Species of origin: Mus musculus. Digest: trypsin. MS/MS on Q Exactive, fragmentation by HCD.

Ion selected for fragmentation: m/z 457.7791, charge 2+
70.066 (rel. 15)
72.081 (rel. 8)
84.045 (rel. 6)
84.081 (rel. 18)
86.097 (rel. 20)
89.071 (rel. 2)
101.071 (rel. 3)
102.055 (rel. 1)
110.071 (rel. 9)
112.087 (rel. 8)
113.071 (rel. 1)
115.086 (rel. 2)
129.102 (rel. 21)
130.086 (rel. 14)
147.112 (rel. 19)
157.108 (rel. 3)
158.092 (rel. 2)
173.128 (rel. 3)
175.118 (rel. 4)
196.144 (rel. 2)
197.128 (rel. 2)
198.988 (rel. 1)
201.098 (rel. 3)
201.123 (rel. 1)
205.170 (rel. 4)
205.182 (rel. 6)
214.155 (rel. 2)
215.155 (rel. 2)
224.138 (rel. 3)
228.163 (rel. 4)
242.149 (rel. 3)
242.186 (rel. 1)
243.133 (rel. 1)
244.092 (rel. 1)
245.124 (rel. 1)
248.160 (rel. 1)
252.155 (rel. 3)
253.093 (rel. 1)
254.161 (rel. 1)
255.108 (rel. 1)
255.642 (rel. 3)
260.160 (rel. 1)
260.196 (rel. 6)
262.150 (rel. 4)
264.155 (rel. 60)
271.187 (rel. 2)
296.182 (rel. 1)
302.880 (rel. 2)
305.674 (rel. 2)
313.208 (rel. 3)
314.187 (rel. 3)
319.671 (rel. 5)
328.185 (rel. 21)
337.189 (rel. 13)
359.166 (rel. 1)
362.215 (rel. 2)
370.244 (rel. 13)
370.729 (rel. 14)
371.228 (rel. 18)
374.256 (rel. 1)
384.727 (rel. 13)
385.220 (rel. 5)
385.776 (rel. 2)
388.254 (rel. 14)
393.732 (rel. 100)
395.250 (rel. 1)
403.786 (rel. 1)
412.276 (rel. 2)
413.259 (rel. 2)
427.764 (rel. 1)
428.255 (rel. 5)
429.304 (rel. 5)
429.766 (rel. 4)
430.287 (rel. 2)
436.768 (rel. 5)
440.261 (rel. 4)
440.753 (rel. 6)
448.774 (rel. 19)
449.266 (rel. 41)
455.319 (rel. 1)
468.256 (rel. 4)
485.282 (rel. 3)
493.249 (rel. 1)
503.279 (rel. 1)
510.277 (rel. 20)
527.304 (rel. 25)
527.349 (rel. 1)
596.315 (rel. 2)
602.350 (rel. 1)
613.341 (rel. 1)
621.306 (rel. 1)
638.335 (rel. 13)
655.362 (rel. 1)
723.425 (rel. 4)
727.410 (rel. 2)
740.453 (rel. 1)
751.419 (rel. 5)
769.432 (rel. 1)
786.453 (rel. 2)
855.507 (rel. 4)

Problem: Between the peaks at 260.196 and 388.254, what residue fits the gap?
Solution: Observed difference: 128.058. Matching residue: glutamine (Q). Residue mass: 128.059.

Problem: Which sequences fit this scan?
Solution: {"RRVDQLK": "99%"}

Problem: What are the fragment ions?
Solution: immonium V = 72.081; immonium Q-NH3 = 84.045; immonium K-NH3 = 84.081; immonium L/I = 86.097; immonium Q = 101.071; immonium R-NH3 = 112.087; y1-H2O = 129.102; y1-NH3 = 130.086; y1 = 147.112; int QL-CO = 214.155; int QL = 242.149; y2-H2O = 242.186; int DQ = 244.092; b4-NH3++ = 255.642; y2 = 260.196; b4++ = 264.155; b2-NH3 = 296.182; b2 = 313.208; b5-NH3++ = 319.671; b5++ = 328.185; y3-H2O = 370.244; y3-NH3 = 371.228; b6++ = 384.727; y3 = 388.254; b3-NH3 = 395.250; b3 = 412.276; prec-H2O++ = 448.774; prec-NH3++ = 449.266; y4 = 503.279; b4-NH3 = 510.277; b4 = 527.304; y5 = 602.350; b5-NH3 = 638.335; b5 = 655.362; b6-NH3 = 751.419

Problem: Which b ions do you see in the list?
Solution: b2, b3, b4, b5 and b6.